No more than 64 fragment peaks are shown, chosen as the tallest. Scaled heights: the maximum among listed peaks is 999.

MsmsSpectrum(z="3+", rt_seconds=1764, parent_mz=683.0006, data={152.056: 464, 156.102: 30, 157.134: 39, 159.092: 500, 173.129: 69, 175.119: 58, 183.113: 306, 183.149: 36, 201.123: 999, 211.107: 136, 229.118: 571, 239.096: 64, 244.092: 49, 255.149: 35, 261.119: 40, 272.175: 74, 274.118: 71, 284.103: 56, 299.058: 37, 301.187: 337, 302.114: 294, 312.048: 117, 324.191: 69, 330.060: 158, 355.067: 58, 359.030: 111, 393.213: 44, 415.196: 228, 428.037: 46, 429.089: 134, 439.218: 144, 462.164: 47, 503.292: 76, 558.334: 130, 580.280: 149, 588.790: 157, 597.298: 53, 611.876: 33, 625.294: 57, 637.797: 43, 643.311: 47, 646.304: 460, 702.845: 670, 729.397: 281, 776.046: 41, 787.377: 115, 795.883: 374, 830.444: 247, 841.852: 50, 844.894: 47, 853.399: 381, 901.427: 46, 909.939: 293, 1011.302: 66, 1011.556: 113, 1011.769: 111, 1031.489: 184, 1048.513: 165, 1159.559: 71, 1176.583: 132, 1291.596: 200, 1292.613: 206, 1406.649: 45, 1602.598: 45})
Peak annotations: 159.092 is imm W, 201.123 is a2, 211.107 is b2-H2O, 229.118 is b2, 244.092 is internal DQ, 274.118 is internal DW-CO, 301.187 is y3, 302.114 is internal DW, 324.191 is b3-H2O, 415.196 is internal LDW, 439.218 is b4-H2O, 462.164 is internal DQW[Dioxidation], 558.334 is y5, 580.280 is y10-NH3++, 588.790 is y10++, 625.294 is b5-H2O, 637.797 is y11-NH3++, 643.311 is b5, 646.304 is y11++, 702.845 is y12++, 729.397 is y7, 787.377 is y13-NH3++, 795.883 is y13++, 830.444 is y8, 853.399 is y14++, 901.427 is y15-NH3++, 909.939 is y15++, 1031.489 is y9-NH3, 1048.513 is y9, 1176.583 is y10, 1291.596 is y11
Possible peptides:
* EVLDWLDQW[Dioxidation]TGNTRPGK (fairly high)
Modifications: dioxidation on W9
Elemental formula: C90H135N25O30
Monoisotopic mass: 2045.9807 Da
Precursor error: -0.3 ppm
Matched intensity: 72%
Bond coverage: 11 of 16
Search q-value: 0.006
From protein: Acylamino-acid-releasing enzyme (CCNA_02065, A0A0H3C9P9)
Order not shown by the fragments: E1-V2, G11-N12, T13-R14, P15-K17

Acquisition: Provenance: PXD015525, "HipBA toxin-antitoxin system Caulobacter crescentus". Biological source: Caulobacter vibrioides NA1000. The study examines three hipBA toxin-antitoxin modules in Caulobacter crescentus and their role in antibiotic persistence and phosphorylation of aminoacyl-tRNA synthetases. These runs are an initial phosphoproteome of unstressed wild-type NA1000 in exponential growth, analysed as strong cation exchange fractions enriched for phosphopeptides. Sample details: strain: NA1000; material: cells; genotype: wild type; time: exponential phase; medium: PYE; extract: SCX fraction, IMAC phosphopeptide enrichment. The enzyme used for digestion was trypsin. Spectra were recorded on Q Exactive using HCD fragmentation.